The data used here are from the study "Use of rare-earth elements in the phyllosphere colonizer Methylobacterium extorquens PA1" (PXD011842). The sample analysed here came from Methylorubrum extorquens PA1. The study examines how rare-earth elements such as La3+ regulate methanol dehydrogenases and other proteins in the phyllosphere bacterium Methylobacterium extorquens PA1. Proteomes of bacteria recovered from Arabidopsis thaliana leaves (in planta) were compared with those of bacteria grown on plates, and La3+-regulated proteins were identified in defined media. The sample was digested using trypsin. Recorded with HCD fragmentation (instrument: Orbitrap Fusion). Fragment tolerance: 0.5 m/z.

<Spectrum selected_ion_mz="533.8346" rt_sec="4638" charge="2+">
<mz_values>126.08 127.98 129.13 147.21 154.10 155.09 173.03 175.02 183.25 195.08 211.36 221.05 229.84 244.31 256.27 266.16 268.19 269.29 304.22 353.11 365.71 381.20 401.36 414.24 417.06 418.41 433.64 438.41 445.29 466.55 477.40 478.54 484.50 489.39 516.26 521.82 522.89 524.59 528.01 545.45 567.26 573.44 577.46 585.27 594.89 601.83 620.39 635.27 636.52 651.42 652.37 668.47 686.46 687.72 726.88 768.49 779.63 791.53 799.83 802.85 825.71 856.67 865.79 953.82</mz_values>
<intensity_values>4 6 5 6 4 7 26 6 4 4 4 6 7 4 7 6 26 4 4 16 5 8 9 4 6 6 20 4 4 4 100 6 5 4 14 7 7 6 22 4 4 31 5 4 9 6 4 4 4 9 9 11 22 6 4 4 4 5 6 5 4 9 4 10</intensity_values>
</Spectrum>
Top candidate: IPGLLGVIER
Probability correct: 0.99
Modified residues: none | Intensity explained: 42% | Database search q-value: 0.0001 | Order taken from the database: V7-I8, E9-R10
Labelled peaks: 477.40 [y9^2], 573.44 [y5], 268.19 [b3], 686.46 [y6], 516.26 [y4], 668.47 [y6-18], 953.82 [y9], 856.67 [y8], 381.20 [b4], 211.36 [b2], 183.25 [a2], 304.22 [y2]